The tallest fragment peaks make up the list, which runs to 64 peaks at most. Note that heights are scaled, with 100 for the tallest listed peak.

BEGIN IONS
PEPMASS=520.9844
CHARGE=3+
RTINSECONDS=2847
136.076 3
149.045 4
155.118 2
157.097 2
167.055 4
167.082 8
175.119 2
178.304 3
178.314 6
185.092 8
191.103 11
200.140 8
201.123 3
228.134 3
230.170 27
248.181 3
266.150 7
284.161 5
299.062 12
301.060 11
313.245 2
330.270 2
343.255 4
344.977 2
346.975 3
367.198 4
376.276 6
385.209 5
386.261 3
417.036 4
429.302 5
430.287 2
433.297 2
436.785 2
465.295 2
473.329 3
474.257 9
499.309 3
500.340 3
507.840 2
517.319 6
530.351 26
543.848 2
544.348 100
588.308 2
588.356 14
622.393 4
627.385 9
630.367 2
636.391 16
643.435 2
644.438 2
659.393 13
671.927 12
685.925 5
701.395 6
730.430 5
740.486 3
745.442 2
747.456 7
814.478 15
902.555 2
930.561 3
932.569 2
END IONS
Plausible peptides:
1) [TMT6plex]-LSSAAAK[TMT6plex]PSVTA (confidence 0.99)
Modifications: a TMT 6/10/11-plex tag on the N-terminus and a TMT 6/10/11-plex tag on K7
Explained intensity: 59%
Bonds covered: 9 of 11
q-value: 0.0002
Observed mass: 1559.931 Da
Order not shown by the fragments: P8-S9, T11-A12
Fragment assignments:
157.097: internal PS-CO
167.082: internal PS-H2O
185.092: internal PS
191.103: y2
201.123: internal VT
230.170: tag ion
266.150: internal PSV-H2O
284.161: internal PSV
343.255: b1
385.209: internal PSVT
429.302: internal AK[TMT6plex]
430.287: b2
474.257: y5
499.309: b3-H2O
500.340: internal AAK[TMT6plex]
517.319: b3
544.348: b7^2
588.356: b4
627.385: b9-H2O^2
636.391: b9^2
659.393: b5
685.925: b10^2
730.430: b6
902.555: y7

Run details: Sample organism: Arabidopsis thaliana. Sample conditions: strain: Col-4; material: seedlings; genotype: wild type; medium: half-strength Murashige and Skoog, 1% sucrose, agar; fraction: 5. Enzymatic digestion was performed using trypsin. Acquired on Orbitrap Fusion Lumos with HCD.